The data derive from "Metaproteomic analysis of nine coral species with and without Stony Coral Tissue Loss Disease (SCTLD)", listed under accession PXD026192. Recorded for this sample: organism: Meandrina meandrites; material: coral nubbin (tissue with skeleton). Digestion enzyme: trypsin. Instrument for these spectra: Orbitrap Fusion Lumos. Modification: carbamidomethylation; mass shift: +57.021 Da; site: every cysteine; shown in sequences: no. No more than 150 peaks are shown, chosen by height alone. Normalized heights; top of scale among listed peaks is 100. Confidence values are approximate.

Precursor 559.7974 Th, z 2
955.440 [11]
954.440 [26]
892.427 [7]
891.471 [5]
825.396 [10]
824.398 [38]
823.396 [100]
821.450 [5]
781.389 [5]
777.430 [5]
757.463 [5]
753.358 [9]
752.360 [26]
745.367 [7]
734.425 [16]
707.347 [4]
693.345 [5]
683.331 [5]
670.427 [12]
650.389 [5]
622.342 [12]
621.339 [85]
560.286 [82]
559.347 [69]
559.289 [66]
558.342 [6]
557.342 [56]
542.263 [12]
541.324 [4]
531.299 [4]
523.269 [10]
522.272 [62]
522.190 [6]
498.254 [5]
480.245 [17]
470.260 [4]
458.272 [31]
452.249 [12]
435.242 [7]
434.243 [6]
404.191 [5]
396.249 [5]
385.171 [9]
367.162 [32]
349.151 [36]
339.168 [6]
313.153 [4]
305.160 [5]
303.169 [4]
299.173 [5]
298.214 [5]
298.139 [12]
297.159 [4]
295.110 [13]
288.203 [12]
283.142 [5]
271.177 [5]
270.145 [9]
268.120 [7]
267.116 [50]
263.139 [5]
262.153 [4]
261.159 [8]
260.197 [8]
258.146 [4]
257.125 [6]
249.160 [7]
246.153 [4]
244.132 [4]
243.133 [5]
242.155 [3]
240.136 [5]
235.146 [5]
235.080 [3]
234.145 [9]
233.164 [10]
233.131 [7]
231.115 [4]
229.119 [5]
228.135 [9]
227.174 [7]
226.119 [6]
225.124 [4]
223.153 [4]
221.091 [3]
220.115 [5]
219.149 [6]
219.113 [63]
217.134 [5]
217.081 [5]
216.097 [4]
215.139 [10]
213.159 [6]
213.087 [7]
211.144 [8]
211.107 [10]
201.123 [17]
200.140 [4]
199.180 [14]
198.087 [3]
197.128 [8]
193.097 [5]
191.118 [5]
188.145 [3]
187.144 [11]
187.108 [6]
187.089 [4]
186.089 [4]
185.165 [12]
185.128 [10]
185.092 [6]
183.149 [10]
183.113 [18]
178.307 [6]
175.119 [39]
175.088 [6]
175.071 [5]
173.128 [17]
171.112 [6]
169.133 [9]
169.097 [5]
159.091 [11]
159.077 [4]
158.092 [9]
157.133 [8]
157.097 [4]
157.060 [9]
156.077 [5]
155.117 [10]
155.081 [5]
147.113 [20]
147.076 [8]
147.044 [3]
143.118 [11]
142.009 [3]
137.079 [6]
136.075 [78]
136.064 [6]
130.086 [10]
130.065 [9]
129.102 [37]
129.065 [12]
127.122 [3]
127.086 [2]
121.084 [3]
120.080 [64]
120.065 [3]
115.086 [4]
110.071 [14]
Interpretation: [Gln->pyro-Glu]-QVSSIVSM[Oxidation]LR
Est. probability: 0.99
PTMs: cyclisation to pyroglutamate on the N-terminus and oxidation on M8
Chemical formula: C47H83N13O16S
Calculated monoisotopic mass: 1117.5801 Da
Precursor error: +0.1 ppm
Stretches of unproven order: Q1-V2
Interpreted peaks: 175.119 (y1); 288.203 (y2); 435.242 (y3); 522.272 (y4); 621.339 (y5); 734.425 (y6); 821.450 (y7); 211.107 (b2); 298.139 (b3); 385.171 (b4); 498.254 (b5); 158.092 (y1-NH3); 271.177 (y2-NH3); 458.272 (y4-CH4SO); 557.342 (y5-CH4SO); 670.427 (y6-CH4SO); 891.471 (y8-NH3); 193.097 (b2-H2O); 367.162 (b4-H2O); 480.245 (b5-H2O); 183.113 (a2); 270.145 (a3); 470.260 (a5); 558.342 (y5-CH4SO iso1); 622.342 (y5 iso1)